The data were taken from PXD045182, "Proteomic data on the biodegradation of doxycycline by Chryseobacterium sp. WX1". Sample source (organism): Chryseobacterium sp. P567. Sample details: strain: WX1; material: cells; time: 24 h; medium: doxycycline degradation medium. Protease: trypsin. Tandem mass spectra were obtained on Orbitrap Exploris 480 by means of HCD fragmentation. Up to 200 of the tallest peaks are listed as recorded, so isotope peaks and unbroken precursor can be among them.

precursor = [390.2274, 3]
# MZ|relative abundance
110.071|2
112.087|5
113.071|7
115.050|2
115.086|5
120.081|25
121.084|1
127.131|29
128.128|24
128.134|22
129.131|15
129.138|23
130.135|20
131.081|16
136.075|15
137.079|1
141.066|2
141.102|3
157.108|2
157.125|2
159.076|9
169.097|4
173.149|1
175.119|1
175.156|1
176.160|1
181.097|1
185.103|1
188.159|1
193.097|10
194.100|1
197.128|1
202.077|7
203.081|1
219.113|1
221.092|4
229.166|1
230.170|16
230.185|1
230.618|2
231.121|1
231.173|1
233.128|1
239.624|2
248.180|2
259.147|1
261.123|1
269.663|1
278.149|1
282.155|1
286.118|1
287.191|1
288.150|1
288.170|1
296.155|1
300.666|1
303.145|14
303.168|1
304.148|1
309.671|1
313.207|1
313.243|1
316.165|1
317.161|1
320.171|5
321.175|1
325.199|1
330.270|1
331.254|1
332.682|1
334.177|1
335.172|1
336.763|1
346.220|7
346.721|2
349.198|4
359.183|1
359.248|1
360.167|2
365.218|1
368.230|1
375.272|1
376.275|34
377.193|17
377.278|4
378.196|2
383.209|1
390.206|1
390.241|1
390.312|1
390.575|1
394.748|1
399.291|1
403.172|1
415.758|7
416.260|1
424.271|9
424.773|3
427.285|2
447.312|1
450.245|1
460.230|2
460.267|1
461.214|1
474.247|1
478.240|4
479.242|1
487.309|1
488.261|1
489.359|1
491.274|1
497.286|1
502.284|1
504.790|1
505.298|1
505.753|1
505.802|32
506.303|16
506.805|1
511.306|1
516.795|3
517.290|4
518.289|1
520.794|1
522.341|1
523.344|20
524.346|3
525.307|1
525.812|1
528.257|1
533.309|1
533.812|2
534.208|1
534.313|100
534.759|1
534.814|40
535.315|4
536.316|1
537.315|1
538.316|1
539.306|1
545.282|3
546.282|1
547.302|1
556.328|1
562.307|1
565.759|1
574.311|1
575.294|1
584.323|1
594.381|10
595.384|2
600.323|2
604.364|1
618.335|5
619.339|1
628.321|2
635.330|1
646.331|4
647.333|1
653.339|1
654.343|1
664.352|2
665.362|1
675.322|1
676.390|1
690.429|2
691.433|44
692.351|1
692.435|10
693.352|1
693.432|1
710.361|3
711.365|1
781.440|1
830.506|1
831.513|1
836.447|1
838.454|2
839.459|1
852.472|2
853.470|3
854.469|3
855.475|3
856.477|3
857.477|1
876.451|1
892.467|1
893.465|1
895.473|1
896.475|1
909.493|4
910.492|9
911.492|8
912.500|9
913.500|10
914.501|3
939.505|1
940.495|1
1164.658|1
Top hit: TGYRPAFK(tmt)
ID confidence: 99%
PTMs: a TMT 6/10/11-plex tag on K8
Error: +0.0 ppm
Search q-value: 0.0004
Order taken from the database: none
Matched peaks:
imm R-NH3	112.087
imm F	120.081
imm F M+1	121.084
reporter ion	127.131
reporter ion	128.128
reporter ion	128.134
reporter ion	129.131
reporter ion	129.138
reporter ion	130.135
imm Y	136.075
imm Y M+1	137.079
b2-H2O+	141.066
int(PA-CO)	141.102
b2+	159.076
int(PA)	169.097
int(GY-CO)	193.097
int(GY-CO) M+1	194.100
int(AF)	219.113
int(GY)	221.092
whole tag	230.170
b4-H2O++	230.618
b4-H2O++ M+1	231.121
b4++	239.624
b5++	288.150
int(PAF)	316.165
int(YR)	320.171
int(YR) M+1	321.175
int(RPA)	325.199
y4++	346.220
y4++ M+1	346.721
y1-NH3+	359.248
y1+	376.275
int(GYR)	377.193
y1+ M+1	377.278
int(GYR) M+1	378.196
y5-NH3++	415.758
y5-NH3++ M+1	416.260
y5++	424.271
y5++ M+1	424.773
a4+	450.245
b4-H2O+	460.230
b4-NH3+	461.214
int(GYRP)	474.247
b4+	478.240
b4+ M+1	479.242
int(YRPA)	488.261
y6-NH3++	497.286
y6++	505.802
y6++ M+1	506.303
y6++ M+2	506.805
y2+	523.344
y2+ M+1	524.346
y7++	534.313
y7++ M+1	534.814
y7++ M+2	535.315
a5+	547.302
b5+	575.294
y3+	594.381
y3+ M+1	595.384
a6+	618.335
a6+ M+1	619.339
b6-H2O+	628.321
b6+	646.331
b6+ M+1	647.333
y4+	691.433
y4+ M+1	692.435
y4+ M+2	693.432
y5-NH3+	830.506
y5-NH3+ M+1	831.513